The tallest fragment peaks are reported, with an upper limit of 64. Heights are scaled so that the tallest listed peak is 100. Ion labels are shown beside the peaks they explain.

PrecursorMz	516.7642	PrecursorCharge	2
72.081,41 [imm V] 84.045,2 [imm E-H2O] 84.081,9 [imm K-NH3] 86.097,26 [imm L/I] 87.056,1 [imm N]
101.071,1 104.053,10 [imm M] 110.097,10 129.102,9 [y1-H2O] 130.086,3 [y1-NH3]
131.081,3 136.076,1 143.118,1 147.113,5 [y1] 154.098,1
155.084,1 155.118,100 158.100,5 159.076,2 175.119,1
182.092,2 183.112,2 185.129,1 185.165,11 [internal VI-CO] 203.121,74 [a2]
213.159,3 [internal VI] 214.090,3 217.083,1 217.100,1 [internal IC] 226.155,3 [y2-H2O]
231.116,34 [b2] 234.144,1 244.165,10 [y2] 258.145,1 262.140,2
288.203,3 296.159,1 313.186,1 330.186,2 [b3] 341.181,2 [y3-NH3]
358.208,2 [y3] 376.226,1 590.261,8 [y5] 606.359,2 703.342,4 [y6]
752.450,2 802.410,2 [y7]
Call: VMVICENPK, near certain
Modified residues: none; Formula: C44H77N11O13S2; Monoisotopic mass: 1031.5144 Da; Precursor error: -0.5 ppm; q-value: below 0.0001; Source protein: Large ribosomal subunit protein bL36 (rpmJ, A0A6H1NXP7); Taxon: Priestia megaterium

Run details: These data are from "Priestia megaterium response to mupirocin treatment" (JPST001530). Sample from Priestia megaterium NBRC 15308 = ATCC 14581. Recorded for this sample: strain: NBRC 15308 (ATCC 14581). The proteins were cleaved with trypsin. These spectra were measured on Q Exactive.